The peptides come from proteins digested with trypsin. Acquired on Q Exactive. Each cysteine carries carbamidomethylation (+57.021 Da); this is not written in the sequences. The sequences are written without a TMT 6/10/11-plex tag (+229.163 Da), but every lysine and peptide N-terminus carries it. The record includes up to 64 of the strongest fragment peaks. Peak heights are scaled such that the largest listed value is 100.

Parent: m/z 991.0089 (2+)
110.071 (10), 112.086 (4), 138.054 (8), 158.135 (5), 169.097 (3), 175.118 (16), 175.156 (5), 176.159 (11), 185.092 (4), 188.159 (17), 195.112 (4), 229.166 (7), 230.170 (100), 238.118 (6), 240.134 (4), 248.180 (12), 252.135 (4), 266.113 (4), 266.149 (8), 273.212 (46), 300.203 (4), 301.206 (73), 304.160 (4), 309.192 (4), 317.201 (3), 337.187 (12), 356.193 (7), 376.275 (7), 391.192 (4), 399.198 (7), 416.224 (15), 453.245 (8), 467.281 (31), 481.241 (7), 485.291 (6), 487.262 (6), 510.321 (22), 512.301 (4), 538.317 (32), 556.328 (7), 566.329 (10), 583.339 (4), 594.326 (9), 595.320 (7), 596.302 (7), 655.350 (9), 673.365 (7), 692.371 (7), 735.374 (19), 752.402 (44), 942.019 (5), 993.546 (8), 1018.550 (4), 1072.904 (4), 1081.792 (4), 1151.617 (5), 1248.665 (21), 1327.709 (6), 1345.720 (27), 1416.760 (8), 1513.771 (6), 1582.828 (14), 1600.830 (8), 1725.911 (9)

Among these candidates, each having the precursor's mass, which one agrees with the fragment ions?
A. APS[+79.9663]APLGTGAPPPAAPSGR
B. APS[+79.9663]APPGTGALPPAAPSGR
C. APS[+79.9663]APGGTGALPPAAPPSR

B, peptide APS[+79.9663]APPGTGALPPAAPSGR.

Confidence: very strong, 99%
Peak annotations:
230.170	tag ion
301.206	b1
273.212	a1
752.402	y8
538.317	b4-H3PO4
467.281	b3-H3PO4
1345.720	y15
1248.665	y14
735.374	y8-NH3
175.118	y1
416.224	y4
1582.828	y18-H3PO4
337.187	internal-PPAA
655.350	y7
993.546	y11
1416.760	y16
266.149	internal-APP
399.198	y4-NH3
481.241	internal-PPGTGA
673.365	y15(2+)
1327.709	y15-H2O
487.262	y5
1151.617	y13
942.019	p-H3PO4(2+)
252.135	internal-PPG
240.134	internal-PAA
185.092	internal-PS
1018.550	b10-H3PO4
195.112	internal-PP
112.086	imm. R-NH3
169.097	internal-AP